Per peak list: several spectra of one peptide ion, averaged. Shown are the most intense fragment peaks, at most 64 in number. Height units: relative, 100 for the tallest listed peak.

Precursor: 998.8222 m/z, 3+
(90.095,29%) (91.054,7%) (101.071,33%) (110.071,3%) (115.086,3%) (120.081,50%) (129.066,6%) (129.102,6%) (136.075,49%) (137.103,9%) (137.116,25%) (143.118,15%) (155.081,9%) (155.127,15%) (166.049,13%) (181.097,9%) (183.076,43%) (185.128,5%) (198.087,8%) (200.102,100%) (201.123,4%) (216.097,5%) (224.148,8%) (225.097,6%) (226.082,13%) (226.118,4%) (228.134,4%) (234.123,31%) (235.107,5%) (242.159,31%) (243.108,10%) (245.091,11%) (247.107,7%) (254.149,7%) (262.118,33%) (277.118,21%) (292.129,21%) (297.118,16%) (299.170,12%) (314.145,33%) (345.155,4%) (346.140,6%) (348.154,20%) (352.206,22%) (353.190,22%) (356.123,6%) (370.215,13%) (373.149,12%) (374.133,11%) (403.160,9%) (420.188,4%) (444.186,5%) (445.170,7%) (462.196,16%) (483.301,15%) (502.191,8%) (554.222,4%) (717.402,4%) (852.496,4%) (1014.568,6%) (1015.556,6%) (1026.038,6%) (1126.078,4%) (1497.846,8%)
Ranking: {"AQN[Deamidated]FEAVAQYQ[Deamidated]FDFGLRPSLAYLQSK[Deamidated]": 0.15, "AQN[Deamidated]FEAVAQ[Deamidated]YQFDFGLRPSLAYLQSK[Deamidated]": 0.10, "AQNFEAVAQ[Deamidated]YQ[Deamidated]FDFGLRPSLAYLQSK[Deamidated]": 0.10, "AQN[Deamidated]FEAVAQYQFDFGLRPSLAYLQ[Deamidated]SK[Deamidated]": 0.10, "anything else": 0.55}
Fragment assignments, assuming the first: imm(Q) at 101.071, imm(F) at 120.081, imm(Y) at 136.075, b2-17 at 183.076, b2 at 200.102, b3-18 at 297.118, int(VAQ) at 299.170, int(FEA) at 348.154, b4-18 at 444.186, b4-17 at 445.170, b4 at 462.196

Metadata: The sample analysed here came from Escherichia coli. MS2 fragmentation method: HCD.